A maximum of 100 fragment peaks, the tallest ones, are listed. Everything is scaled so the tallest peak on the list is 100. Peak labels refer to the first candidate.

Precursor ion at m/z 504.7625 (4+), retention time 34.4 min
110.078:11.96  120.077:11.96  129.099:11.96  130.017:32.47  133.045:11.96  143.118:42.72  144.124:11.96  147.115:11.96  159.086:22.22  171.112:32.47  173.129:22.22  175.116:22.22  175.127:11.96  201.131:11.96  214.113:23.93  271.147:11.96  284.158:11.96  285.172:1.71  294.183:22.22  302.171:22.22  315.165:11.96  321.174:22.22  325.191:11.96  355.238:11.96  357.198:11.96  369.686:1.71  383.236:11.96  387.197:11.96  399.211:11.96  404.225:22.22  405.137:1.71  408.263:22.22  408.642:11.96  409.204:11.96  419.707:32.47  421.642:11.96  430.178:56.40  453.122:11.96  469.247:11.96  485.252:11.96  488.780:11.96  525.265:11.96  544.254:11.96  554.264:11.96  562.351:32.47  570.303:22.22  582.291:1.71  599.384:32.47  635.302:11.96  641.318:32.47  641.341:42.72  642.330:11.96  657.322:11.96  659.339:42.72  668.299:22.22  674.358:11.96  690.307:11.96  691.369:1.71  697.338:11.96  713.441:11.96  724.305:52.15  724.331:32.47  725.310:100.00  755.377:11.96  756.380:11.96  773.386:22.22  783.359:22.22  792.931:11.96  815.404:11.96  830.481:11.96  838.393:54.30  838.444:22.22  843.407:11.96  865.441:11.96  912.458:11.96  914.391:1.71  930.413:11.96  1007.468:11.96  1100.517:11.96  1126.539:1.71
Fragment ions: 175.116 = y1 +R | 404.225 = y4 +TGA | 659.339 = y7 +PGT | 773.386 = y8 +N | 387.197 = y8++ | 570.303 = b5 | 657.322 = b6 +S | 843.407 = b7 +W | 930.413 = b8 +S | 756.380 = b14++ | 641.341 = y7-H2O | 642.330 = y7-NH3 | 321.174 = y7-H2O++ | 755.377 = y8-H2O | 912.458 = b8-H2O | 1126.539 = b10-H2O | 815.404 = a7 | 284.158 = internal-SLT-H2O | 302.171 = internal-SLT | 315.165 = internal-TVN
Candidate peptides: {"LDRGQSWSLTVNPGTTGAR": "99%"}
Mods: none | Theoretical neutral mass: 2015.0185 Da | Mass error: +1.2 ppm | Intensity explained: 24% | Stretches of unproven order: L1-Q5, L9-V11, P13-G14, T16-A18

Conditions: Species of origin: Vitis vinifera. Experimental condition: material: leaf apoplastic fluid; extract: apoplastic proteins, methanol/ammonium acetate precipitated, in-gel trypsin digest. Digestion of the proteins employed trypsin. The mass spectrometer used for acquisition was TripleTOF 6600.